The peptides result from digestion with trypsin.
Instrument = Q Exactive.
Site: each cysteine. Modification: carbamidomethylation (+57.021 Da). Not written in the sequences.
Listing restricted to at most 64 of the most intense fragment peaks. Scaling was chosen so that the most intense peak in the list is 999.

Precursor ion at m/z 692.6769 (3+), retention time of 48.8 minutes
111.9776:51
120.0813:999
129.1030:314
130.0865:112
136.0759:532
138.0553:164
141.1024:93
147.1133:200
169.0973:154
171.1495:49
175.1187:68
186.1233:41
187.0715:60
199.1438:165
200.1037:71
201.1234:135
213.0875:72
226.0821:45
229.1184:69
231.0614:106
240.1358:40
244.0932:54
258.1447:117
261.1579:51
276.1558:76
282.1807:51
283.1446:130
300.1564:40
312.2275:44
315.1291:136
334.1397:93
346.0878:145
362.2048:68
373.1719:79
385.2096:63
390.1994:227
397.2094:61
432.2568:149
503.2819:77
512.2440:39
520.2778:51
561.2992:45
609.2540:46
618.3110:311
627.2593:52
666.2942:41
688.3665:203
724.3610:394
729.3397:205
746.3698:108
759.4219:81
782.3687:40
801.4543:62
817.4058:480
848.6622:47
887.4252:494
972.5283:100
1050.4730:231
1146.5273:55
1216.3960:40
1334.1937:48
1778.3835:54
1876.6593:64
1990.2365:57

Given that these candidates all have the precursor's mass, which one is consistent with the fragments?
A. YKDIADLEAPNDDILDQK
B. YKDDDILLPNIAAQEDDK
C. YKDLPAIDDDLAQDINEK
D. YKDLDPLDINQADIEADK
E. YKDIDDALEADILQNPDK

The answer is C. Ion matches (b and y): 4 for A, 1 for B, 11 for C, 2 for D and 2 for E.

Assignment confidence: 99%
What each peak is: y1-H2O 129.1030, y1-NH3 130.0865, immonium Y 136.0759, y1 147.1133, y2-H2O 258.1447, y2 276.1558, int(LPA) 282.1807, int(AID) 300.1564, int(AQD) 315.1291, int(DDD) 346.0878, y3-NH3 373.1719, y3 390.1994, int(DLPA) 397.2094, y4 503.2819, b4 520.2778, y5 618.3110, int(PAIDDD) 627.2593, b6 688.3665, y6-NH3 729.3397, y6 746.3698, b7 801.4543, y7 817.4058, b10 1146.5273
Looks chimeric with: ADFYYYEGLSR/2 at m/z 692.32, with y1 175.1187, b2 187.0715, b3 334.1397, y4 432.2568, y5 561.2992, y6 724.3610, y7 887.4252